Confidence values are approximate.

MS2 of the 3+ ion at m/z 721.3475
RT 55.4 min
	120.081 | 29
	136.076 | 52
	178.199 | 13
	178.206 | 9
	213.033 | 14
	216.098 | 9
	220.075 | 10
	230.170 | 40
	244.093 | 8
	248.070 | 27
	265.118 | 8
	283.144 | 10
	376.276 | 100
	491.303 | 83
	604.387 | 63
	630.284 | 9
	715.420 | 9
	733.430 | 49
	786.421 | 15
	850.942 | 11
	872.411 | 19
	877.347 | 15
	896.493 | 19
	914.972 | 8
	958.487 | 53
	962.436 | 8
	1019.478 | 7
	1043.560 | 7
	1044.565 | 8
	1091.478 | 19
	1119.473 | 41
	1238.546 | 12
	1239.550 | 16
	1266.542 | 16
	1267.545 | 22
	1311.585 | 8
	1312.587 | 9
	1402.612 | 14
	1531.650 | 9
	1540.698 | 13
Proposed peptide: SC(+57.02)SQEERIEFYELDK(+229.16)
Assignment confidence: 0.99
Calculated monoisotopic mass: 2161.0200 Da
Source protein: Phosphomannomutase 2 (Pmm2, Q9Z2M7)
Protein positions: 131-145
Species: Mus musculus
Neutral mass: 2161.021 Da
Stretches of unproven order: S1-C2, S3-R7, I8-E9
Peaks accounted for: 376.276 y1+, 491.303 y2+, 604.387 y3+, 733.430 y4+, 896.493 y5+, 1043.560 y6+, 248.070 b2+, 877.347 b7+, 1119.473 b9+, 1266.542 b10+, 715.420 y4-H2O+, 220.075 a2+, 1091.478 a9+, 1238.546 a10+, 216.098 int(SQ), 120.081 Imm-F, 136.076 Imm-Y, 230.170 tag ion, 1044.565 y6+ isotope, 1239.550 a10+ isotope, 1267.545 b10+ isotope

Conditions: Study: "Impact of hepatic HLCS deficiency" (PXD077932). Organism: Mus musculus. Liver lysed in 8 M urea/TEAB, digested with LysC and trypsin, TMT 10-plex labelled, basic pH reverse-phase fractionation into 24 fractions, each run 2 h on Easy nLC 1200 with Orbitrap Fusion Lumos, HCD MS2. The sample: run type: fraction series; material: liver; genotype: Hlcs floxed; time: 24 h fasted; tmt mix: eGFP-injected control and iCre-injected Hlcs liver knockout; fraction: 9. The protein sample was treated with trypsin for digestion. Precursors were fragmented using HCD; instrument: Orbitrap Fusion Lumos.